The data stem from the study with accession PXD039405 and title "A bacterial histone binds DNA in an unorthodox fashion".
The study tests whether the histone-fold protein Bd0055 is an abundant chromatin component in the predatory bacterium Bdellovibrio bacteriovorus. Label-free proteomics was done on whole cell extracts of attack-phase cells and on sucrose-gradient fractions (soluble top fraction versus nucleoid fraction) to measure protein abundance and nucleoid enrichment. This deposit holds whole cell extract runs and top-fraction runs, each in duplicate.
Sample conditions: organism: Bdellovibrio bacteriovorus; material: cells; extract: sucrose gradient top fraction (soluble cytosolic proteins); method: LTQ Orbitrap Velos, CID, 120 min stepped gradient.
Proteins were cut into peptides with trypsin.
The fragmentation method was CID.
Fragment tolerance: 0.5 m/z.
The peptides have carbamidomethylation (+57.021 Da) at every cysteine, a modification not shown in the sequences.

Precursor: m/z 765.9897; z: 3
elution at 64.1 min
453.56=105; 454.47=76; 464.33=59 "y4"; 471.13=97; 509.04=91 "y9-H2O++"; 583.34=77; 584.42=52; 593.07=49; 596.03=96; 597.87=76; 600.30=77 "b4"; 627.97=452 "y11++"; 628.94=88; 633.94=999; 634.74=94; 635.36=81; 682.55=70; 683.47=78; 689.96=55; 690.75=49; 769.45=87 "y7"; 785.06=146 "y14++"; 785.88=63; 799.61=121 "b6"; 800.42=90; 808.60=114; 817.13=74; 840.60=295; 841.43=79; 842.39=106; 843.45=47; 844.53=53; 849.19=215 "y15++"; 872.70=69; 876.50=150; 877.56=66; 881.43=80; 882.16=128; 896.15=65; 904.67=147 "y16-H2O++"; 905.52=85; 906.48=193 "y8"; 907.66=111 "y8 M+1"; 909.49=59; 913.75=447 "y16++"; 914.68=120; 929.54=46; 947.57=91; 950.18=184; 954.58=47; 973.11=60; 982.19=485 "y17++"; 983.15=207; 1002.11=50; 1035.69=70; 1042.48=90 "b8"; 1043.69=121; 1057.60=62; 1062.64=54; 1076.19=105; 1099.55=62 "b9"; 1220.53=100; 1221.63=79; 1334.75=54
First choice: WFHEQANEGYQHASM(ox)MGEK
How sure: 80%
Other possibilities: WFHEQANEGYQHASMM(ox)GEK, probability 20%
Same sequence; the site is what is uncertain.
Protein: Bacterioferritin (B9G79_11270, A0A1Z3N9G4)
Residues: 44-62
Protein's organism: Bdellovibrio bacteriovorus